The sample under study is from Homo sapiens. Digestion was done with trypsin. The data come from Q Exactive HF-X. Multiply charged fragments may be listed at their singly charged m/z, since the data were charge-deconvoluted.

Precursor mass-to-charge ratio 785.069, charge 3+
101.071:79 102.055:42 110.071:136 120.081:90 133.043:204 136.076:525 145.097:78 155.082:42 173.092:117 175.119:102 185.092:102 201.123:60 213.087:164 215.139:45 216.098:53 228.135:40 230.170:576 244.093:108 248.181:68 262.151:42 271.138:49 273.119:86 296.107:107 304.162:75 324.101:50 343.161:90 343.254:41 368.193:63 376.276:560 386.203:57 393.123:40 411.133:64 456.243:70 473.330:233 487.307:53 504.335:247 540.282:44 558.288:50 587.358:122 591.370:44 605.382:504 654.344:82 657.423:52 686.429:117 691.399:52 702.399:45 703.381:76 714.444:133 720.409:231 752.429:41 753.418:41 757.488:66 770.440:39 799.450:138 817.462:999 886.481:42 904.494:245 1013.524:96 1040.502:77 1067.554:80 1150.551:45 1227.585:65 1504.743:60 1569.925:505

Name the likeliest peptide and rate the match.
TAIGNTLVQDIC[Carbamidomethyl]YSPDTQK[TMT6plex] (high)

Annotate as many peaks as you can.
m/z 817.462: y5
m/z 230.170: cleaved tag
m/z 376.276: y1
m/z 136.076: immonium Y
m/z 605.382: y3
m/z 504.335: y2
m/z 904.494: y6
m/z 720.409: y4
m/z 133.043: immonium C(cam)
m/z 213.087: PD internal
m/z 799.450: y5-18
m/z 173.092: b2
m/z 244.093: QD internal
m/z 296.107: C[Carbamidomethyl]Y-28 internal
m/z 185.092: SP internal
m/z 1013.524: b10
m/z 343.161: VQD internal
m/z 273.119: GNT internal
m/z 654.344: b7-17
m/z 1067.554: y7
m/z 101.071: immonium Q
m/z 145.097: a2
m/z 703.381: y4-17
m/z 456.243: LVQD internal
m/z 1227.585: y8
m/z 411.133: C[Carbamidomethyl]YS internal
m/z 386.203: IGNT internal
m/z 487.307: y2-17
m/z 216.098: NT internal
m/z 324.101: C[Carbamidomethyl]Y internal
m/z 558.288: b6
m/z 702.399: y4-18
m/z 215.139: TL internal
m/z 540.282: b6-18
m/z 155.082: b2-18
m/z 886.481: y6-18
m/z 753.418: b8-17
m/z 752.429: b8-18
m/z 393.123: C[Carbamidomethyl]YS-18 internal
m/z 228.135: VQ internal
m/z 770.440: b8

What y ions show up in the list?
y1, y2, y3, y4, y5, y6, y7 and y8.